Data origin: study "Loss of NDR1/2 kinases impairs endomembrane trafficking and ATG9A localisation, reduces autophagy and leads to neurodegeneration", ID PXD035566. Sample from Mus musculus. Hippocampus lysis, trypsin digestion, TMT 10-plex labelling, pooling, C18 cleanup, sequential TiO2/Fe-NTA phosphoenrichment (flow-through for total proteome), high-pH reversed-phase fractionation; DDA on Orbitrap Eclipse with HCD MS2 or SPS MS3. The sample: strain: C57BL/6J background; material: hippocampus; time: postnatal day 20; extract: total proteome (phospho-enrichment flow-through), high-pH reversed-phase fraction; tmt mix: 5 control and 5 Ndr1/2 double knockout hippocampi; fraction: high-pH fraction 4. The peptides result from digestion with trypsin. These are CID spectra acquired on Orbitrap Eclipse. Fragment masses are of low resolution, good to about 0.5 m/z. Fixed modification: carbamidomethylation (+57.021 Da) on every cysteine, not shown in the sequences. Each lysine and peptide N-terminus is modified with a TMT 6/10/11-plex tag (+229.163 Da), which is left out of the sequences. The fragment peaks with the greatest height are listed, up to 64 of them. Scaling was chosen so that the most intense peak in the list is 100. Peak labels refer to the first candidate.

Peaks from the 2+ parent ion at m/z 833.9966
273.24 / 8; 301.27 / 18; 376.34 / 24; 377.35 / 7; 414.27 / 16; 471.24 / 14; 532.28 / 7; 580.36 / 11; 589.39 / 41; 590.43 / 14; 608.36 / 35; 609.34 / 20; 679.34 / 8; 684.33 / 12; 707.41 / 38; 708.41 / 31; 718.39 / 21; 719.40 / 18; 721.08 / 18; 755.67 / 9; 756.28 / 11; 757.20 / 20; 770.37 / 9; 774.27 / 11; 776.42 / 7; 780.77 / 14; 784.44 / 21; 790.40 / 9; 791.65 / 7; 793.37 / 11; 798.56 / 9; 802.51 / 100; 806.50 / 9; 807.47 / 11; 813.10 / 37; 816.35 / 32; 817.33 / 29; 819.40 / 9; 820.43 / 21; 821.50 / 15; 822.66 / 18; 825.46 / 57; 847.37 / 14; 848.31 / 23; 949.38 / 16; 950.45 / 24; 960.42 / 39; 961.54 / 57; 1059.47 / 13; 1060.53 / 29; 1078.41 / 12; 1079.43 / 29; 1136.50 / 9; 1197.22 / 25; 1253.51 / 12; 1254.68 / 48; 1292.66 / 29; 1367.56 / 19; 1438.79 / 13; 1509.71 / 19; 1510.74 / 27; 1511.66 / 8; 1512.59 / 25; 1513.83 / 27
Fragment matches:
376.34  y1 +K
532.28  y3 +GV
589.39  y4 +G
718.39  y5 +E
847.37  y6 +E
960.42  y7 +I
1059.47  y8 +V
301.27  b1 +A
414.27  b2 +I
471.24  b3 +G
608.36  b4 +H
707.41  b5 +V
820.43  b6 +I
802.51  b6-18
1060.53  b8-18
273.24  a1
580.36  a4
679.34  a5
825.46  precursor-18(2+)
377.35  y1 isotope
Candidates, best first: {"AIGHVIEEGGVK": 0.99}
Elemental formula: C69[13C]8H129N17[15N]2O21; Precursor error: -2.0 ppm; Backbone bonds with an ion: 10 of 11; Source protein: Neuronal-specific septin-3 (Septin3, Q9Z1S5); Taxon: Mus musculus; Precursor neutral mass: 1665.979 Da; Order not shown by the fragments: G10-V11